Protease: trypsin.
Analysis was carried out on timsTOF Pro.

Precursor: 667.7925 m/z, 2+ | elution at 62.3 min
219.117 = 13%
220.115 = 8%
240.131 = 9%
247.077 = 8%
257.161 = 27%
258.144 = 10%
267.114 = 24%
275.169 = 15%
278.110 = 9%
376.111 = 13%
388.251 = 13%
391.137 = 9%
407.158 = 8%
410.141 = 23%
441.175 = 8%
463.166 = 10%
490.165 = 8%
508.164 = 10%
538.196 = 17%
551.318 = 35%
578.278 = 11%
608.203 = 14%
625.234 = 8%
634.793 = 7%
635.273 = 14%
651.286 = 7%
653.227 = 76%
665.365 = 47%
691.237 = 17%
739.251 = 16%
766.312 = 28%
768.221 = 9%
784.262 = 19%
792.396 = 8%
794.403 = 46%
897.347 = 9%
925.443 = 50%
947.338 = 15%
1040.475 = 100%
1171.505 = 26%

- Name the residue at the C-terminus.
  K, that is, lysine.

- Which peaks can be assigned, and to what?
  275.169: y2+ +QK | 388.251: y3+ +I | 551.318: y4+ +Y | 665.365: y5+ +N | 794.403: y6+ +E | 925.443: y7+ +M | 1040.475: y8+ +D | 1171.505: y9+ +M | 410.141: b3+ +YMD | 784.262: b6+ +MEN | 947.338: b7+ +Y | 257.161: y2-H2O+ | 258.144: y2-NH3+ | 267.114: a2+ | 247.077: MD internal | 407.158: ENY internal | 538.196: MENY internal

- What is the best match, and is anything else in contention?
  YMDMENYIQK, very high, 99%

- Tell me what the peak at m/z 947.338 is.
  m/z 947.338 = b7+; the first 7 residues (YMDMENY), charge 1+.